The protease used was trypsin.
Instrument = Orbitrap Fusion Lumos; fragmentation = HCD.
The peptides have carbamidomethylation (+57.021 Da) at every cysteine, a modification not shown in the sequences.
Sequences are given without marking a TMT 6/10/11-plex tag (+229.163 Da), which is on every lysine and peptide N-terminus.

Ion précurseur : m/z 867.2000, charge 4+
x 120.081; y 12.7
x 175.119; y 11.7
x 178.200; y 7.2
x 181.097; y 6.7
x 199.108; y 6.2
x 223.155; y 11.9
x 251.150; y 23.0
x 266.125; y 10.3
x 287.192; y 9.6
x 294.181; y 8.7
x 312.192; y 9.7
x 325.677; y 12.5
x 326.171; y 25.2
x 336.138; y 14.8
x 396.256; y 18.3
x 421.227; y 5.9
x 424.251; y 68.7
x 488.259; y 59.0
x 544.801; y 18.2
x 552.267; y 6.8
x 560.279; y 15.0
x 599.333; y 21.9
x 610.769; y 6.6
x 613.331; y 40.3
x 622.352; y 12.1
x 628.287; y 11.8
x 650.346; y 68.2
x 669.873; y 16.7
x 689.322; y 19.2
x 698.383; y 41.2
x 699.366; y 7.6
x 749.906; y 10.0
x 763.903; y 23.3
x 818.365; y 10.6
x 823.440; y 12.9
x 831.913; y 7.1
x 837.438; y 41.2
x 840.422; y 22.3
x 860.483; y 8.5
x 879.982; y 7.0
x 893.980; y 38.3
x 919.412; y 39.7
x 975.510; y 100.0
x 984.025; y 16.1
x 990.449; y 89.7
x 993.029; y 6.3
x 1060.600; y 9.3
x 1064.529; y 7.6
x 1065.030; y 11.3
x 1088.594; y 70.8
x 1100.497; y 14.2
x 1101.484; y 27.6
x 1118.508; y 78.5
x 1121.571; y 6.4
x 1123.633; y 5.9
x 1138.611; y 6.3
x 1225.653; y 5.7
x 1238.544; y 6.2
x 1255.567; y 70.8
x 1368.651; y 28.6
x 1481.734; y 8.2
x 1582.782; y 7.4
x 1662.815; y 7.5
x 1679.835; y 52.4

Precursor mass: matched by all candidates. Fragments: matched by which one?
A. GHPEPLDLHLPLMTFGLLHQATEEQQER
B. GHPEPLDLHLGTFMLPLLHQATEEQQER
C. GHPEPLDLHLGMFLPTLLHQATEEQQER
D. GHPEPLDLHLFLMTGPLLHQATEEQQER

The answer is C.

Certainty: very strong
Matched peaks: 175.119 (y1), 560.279 (y4), 689.322 (y5), 818.365 (y6), 919.412 (y7), 990.449 (y8), 1118.508 (y9), 1255.567 (y10), 628.287 (y10++), 1368.651 (y11), 1481.734 (y12), 1582.782 (y13), 1679.835 (y14), 840.422 (y14++), 1064.529 (y18++), 287.192 (b1), 424.251 (b2), 650.346 (b4), 325.677 (b4++), 860.483 (b6), 975.510 (b7), 488.259 (b7++), 1088.594 (b8), 544.801 (b8++), 1225.653 (b9), 613.331 (b9++), 669.873 (b10++), 698.383 (b11++), 763.903 (b12++), 837.438 (b13++), 893.980 (b14++), 993.029 (b16++), 1100.497 (y9-H2O), 1101.484 (y9-NH3), 1238.544 (y10-NH3), 1662.815 (y14-NH3), 831.913 (y14-NH3++), 984.025 (b16-H2O++), 396.256 (a2), 622.352 (a4), 1060.600 (a8), 181.097 (int. PT-H2O), 199.108 (int. PT), 223.155 (int. LH-CO), 251.150 (int. LH), 266.125 (int. HQ), 294.181 (int. LPT-H2O), 312.192 (int. LPT), 326.171 (int. PLD), 336.138 (int. GMF), 552.267 (int. PEPLD), 120.081 (imm. F), 1065.030 (y18++ M+1)